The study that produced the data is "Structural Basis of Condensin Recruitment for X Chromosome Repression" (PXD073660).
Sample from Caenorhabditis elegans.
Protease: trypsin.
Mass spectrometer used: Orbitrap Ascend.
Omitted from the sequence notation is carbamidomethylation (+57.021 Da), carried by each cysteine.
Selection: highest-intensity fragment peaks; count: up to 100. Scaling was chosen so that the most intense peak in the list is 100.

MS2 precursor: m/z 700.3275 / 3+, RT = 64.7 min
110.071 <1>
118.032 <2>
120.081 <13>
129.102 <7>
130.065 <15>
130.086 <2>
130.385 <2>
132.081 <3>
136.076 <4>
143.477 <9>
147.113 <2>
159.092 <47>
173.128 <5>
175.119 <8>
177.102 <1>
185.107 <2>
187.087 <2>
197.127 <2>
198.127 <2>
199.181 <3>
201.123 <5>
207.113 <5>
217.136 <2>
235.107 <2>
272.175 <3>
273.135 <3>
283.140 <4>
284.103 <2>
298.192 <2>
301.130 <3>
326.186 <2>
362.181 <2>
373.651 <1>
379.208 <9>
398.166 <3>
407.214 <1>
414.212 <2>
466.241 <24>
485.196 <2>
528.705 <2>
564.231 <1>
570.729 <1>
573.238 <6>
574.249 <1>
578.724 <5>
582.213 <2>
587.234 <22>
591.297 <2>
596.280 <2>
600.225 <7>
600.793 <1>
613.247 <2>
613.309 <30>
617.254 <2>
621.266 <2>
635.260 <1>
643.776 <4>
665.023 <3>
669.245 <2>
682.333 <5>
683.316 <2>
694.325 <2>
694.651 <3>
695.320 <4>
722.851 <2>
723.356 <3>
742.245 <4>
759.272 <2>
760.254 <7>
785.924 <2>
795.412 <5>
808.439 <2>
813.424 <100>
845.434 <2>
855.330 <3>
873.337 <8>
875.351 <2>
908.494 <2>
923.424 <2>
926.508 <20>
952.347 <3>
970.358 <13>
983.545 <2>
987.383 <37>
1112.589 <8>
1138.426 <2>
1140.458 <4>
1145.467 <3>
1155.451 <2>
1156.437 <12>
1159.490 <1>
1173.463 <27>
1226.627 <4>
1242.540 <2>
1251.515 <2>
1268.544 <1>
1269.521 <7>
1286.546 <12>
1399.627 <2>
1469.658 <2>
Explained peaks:
175.119 → y1 +R
379.208 → y3 +GF
466.241 → y4 +S
613.309 → y5 +F
813.424 → y7 +LS
407.214 → y7^2
926.508 → y8 +L
1112.589 → y9 +W
1226.627 → y10 +N
283.140 → b3 +GN(-17.03)K
398.166 → b4 +D
485.196 → b5 +S
600.225 → b6 +D
760.254 → b7 +C
873.337 → b8 +L
987.383 → b9 +N
1173.463 → b10 +W
587.234 → b10^2
1286.546 → b11 +L
643.776 → b11^2
1399.627 → b12 +L
362.181 → y3-17
596.280 → y5-17
682.333 → y6-18
683.316 → y6-17
795.412 → y7-18
908.494 → y8-18
582.213 → b6-18
742.245 → b7-18
855.330 → b8-18
970.358 → b9-17
1155.451 → b10-18
1156.437 → b10-17
578.724 → b10-17^2
1268.544 → b11-18
1269.521 → b11-17
635.260 → b11-17^2
1145.467 → a10
694.325 → prec-18^3
694.651 → prec-17^3
173.128 → int(LS-28)
201.123 → int(LS)
207.113 → int(SF-28)
235.107 → int(SF)
273.135 → int(NW-28)
301.130 → int(NW)
414.212 → int(LNW)
120.081 → immonium F
159.092 → immonium W
Proposed sequence: GN(-17.03)KDSDCLNWLLSFSGFR
Confidence in the match: 0.70
Alternatives: none of these (confidence 0.30)
Observed mass: 2097.961 Da